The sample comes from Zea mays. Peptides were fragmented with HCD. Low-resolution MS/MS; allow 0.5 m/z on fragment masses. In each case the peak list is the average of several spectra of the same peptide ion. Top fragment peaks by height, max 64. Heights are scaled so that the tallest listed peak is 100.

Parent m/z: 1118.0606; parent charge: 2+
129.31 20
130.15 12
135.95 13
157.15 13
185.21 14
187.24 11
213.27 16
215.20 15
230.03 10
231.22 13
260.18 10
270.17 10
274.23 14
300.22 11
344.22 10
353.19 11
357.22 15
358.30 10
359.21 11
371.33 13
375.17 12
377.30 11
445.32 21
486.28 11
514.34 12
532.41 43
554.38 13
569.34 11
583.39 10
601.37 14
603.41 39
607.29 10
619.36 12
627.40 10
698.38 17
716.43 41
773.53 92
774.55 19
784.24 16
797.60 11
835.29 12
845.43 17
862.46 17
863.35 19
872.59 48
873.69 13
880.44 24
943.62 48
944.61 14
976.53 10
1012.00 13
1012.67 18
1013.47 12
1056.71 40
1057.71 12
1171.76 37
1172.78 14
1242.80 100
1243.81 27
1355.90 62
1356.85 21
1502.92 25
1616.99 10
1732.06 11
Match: SGETEDNFIADLAVGLASGQIK
ID confidence: very high
Calculated mass: 2234.1067 Da
Explained intensity: 71%
Residues whose order the peaks leave open: S1-E3, G19-Q20, I21-K22
Labelled peaks: 260.18 (y2), 445.32 (y4), 532.41 (y5), 603.41 (y6), 716.43 (y7), 773.53 (y8), 872.59 (y9), 943.62 (y10), 1056.71 (y11), 1171.76 (y12), 1242.80 (y13), 1355.90 (y14), 1502.92 (y15), 1616.99 (y16), 1732.06 (y17), 274.23 (b3), 375.17 (b4), 619.36 (b6), 880.44 (b8), 371.33 (y3-NH3), 514.34 (y5-H2O), 357.22 (b4-H2O), 486.28 (b5-H2O), 601.37 (b6-H2O), 862.46 (b8-H2O), 863.35 (b8-NH3), 976.53 (b9-NH3), 774.55 (y8 isotope), 873.69 (y9 isotope), 944.61 (y10 isotope), 1057.71 (y11 isotope), 1172.78 (y12 isotope), 1243.81 (y13 isotope), 1356.85 (y14 isotope)